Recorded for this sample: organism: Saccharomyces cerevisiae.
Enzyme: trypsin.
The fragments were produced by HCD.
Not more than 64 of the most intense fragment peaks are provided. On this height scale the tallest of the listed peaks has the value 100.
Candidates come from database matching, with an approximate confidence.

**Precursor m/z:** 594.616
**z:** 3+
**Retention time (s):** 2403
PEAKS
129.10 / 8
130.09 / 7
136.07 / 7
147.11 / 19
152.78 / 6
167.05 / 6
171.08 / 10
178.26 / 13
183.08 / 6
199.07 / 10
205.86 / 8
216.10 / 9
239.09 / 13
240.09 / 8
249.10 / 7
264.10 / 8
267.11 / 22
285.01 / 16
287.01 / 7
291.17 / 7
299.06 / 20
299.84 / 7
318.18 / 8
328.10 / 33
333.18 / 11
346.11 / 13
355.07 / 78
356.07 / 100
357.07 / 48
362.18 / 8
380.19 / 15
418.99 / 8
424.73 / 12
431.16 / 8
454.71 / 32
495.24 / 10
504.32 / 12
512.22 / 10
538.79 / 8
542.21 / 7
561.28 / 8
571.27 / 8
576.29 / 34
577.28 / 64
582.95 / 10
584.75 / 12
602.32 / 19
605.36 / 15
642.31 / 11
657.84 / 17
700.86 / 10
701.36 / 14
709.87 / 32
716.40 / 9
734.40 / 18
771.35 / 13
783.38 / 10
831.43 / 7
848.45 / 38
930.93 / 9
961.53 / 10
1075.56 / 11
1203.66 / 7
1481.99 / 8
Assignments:
* 147.11 = y1
* 504.32 = y4
* 605.36 = y5
* 734.40 = y6
* 848.45 = y7
* 424.73 = y7++
* 961.53 = y8
* 1075.56 = y9
* 602.32 = y10++
* 709.87 = y12++
* 783.38 = y13++
* 129.10 = y1-H2O
* 130.09 = y1-NH3
* 716.40 = y6-H2O
* 831.43 = y7-NH3
* 657.84 = y11-NH3++
* 700.86 = y12-H2O++
* 701.36 = y12-NH3++
* 199.07 = b2-H2O
* 346.11 = b3-H2O
Call: ESM(+15.99)SQQNLNETTQKK 0.99
Theoretical neutral mass: 1780.8261 Da; Share of listed intensity explained: 28%; Bonds covered: 10 of 14; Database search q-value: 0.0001; Observed mass: 1780.826 Da; Residues whose order the peaks leave open: E1-S2, S4-Q5, T12-K14